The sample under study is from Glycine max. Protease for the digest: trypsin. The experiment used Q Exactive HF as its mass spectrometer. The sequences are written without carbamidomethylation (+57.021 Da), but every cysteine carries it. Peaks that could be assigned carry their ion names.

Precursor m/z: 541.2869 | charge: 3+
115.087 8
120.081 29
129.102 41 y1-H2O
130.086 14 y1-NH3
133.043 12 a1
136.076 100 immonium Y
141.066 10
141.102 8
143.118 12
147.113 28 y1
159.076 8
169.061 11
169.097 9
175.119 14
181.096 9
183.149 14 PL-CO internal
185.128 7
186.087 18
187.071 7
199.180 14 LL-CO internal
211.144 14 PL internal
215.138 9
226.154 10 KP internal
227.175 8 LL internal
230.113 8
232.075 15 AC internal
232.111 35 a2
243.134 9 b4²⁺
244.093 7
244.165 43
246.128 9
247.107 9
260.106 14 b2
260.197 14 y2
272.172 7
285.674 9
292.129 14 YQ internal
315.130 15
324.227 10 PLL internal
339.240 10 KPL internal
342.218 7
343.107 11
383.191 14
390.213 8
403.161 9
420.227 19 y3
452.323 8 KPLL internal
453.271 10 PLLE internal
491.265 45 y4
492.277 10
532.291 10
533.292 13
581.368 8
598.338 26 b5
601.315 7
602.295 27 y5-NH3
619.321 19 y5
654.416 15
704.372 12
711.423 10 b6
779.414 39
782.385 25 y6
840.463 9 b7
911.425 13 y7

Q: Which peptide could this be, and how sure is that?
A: CVKPLLEYQACIK
Confidence: 0.99

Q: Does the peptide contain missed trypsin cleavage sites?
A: Missed cleavages: none.

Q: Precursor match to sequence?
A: Calculation gives m/z 541.2862, hence an error of +1.3 ppm.

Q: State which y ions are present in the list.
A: y1, y2, y3, y4, y5, y6 and y7.

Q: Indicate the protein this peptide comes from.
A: Cytochrome b-c1 complex subunit 6 (GLYMA_15G050500, A0A0R0FX70), residues 29 to 41; it is shared, with other genes numbering 2.